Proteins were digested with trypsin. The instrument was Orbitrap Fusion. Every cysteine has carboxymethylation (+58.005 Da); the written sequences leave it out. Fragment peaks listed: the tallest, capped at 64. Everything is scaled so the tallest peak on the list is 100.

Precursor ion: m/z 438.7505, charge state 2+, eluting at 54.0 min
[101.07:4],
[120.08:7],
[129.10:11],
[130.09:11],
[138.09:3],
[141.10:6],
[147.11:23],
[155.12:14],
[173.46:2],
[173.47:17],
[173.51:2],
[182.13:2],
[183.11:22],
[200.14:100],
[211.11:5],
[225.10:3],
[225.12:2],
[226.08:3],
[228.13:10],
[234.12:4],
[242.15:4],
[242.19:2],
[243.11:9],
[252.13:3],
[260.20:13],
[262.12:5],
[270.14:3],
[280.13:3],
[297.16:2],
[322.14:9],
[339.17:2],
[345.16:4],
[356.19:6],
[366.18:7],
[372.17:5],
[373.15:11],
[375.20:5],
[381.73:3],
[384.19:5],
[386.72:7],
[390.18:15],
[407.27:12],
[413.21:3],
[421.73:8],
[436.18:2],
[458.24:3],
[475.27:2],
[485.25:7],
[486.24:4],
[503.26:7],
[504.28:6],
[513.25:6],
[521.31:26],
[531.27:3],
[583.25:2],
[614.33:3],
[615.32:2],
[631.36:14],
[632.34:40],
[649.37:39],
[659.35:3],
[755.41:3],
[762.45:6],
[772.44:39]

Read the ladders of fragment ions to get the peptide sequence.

Precursor record: m/z 438.7505 | charge 2+ | neutral mass 875.486 Da.

y ladder, starting at 19.018 for water plus a proton, read from the C-terminus:
y1 147.11: +128.09 = K
y2 260.20: +113.09 = L/I
y3 407.27: +147.07 = F
y4 521.31: +114.04 = N
y5 649.37: +128.06 = Q
y6 762.45: +113.08 = L/I
Whole peptide (MH+) minus the last y ion: 114.04 = N

b series, read from the N-terminus, starting from a proton (1.007):
b2 228.13: +227.12 = a gap that could be A + R, or L/I + N, or Q + V
b3 356.19: +128.06 = Q

NLQNFLK, calculated mass 875.487 Da, is the peptide that was matched. Note that the steps do not separate L from I.

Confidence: 0.99
Explained peaks: 200.14 [a2] | 632.34 [y5-17] | 649.37 [y5] | 521.31 [y4] | 147.11 [y1] | 390.18 [internal QNF] | 260.20 [y2] | 407.27 [y3] | 129.10 [y1-18] | 130.09 [y1-17] | 228.13 [b2] | 243.11 [internal QN] | 120.08 [imm F] | 503.26 [internal LQNF] | 762.45 [y6] | 356.19 [b3] | 262.12 [internal NF] | 375.20 [internal NFL] | 211.11 [b2-17] | 101.07 [imm Q] | 234.12 [internal NF-28] | 242.15 [internal LQ] | 381.73 [y6(2+)] | 242.19 [y2-18] | 339.17 [b3-17]